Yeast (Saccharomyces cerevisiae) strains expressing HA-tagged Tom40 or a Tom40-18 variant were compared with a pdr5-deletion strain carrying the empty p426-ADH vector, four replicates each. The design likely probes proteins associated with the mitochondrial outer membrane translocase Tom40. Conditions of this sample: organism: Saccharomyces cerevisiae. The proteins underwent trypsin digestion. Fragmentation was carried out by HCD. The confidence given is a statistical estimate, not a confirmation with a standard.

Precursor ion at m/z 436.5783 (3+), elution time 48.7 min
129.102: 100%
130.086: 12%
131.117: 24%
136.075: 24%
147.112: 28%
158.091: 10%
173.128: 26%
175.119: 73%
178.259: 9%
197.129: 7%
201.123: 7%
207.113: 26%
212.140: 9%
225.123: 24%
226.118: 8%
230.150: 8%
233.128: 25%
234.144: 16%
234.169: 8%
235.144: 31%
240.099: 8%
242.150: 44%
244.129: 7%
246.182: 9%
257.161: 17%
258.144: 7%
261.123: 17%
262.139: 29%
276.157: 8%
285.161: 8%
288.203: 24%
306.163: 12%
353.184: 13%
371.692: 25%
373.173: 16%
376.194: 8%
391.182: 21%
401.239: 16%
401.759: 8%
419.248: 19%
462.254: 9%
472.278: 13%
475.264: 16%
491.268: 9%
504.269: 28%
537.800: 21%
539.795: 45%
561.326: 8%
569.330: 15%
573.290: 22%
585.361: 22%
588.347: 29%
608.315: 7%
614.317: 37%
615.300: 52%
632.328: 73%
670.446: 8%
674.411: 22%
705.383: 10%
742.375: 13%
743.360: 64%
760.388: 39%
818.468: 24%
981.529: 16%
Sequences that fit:
  TKPYLDKVESK - 0.99
Mods: none; Elemental formula: C59H98N14O19; Share of listed intensity explained: 24%; Bond coverage: 7 of 10; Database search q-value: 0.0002; Residues the ladder does not order: T1-K2, D6-K7, V8-E9
Ion assignments: 129.102 (y1-H2O), 130.086 (y1-NH3), 136.075 (imm(Y)), 147.112 (y1), 212.140 (b2-H2O), 230.150 (b2), 234.144 (y2), 462.254 (y4), 491.268 (y8^2+), 537.800 (b9^2+), 539.795 (y9^2+), 705.383 (y6), 818.468 (y7), 981.529 (y8)